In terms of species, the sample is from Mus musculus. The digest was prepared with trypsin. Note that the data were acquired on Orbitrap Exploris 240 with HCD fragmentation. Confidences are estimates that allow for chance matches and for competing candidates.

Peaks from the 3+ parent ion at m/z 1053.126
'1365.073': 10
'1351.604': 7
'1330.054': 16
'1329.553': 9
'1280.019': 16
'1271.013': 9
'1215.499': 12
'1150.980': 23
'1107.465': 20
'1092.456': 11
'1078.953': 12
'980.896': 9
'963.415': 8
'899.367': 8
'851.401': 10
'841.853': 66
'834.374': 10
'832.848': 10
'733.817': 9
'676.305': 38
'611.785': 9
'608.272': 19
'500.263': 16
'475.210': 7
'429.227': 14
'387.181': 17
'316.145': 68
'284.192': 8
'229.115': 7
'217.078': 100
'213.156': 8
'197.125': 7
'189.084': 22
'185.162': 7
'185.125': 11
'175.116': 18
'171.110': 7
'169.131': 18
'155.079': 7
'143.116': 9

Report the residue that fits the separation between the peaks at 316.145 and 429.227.
The interval measures 113.082 and matches leucine or isoleucine (L/I), residue mass 113.084.

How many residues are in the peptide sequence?
It contains 29 residues.

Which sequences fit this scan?
SEVIAVEESGPVYDSEDELEESRGTMGSR (99%)

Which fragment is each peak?
y1 175.116, y6 608.272, y8 851.401, y11^2 611.785, y12 1351.604, y12^2 676.305, y13^2 733.817, y15^2 841.853, y16^2 899.367, y17^2 980.896, y19^2 1078.953, y20^2 1107.465, y21^2 1150.980, y22^2 1215.499, y23^2 1280.019, y24^2 1329.553, y25^2 1365.073, b2 217.078, b3 316.145, b4 429.227, b5 500.263, y8-NH3 834.374, y9-NH3 963.415, y10-NH3 1092.456, y15-H2O^2 832.848, y23-H2O^2 1271.013, a2 189.084, AV-CO internal 143.116, GP internal 155.079, PV-CO internal 169.131, AV internal 171.110, IA internal 185.125, VI-CO internal 185.162, PV internal 197.125, VI internal 213.156, EV internal 229.115, VIA internal 284.192, PVYD internal 475.210, y24^2 iso1 1330.054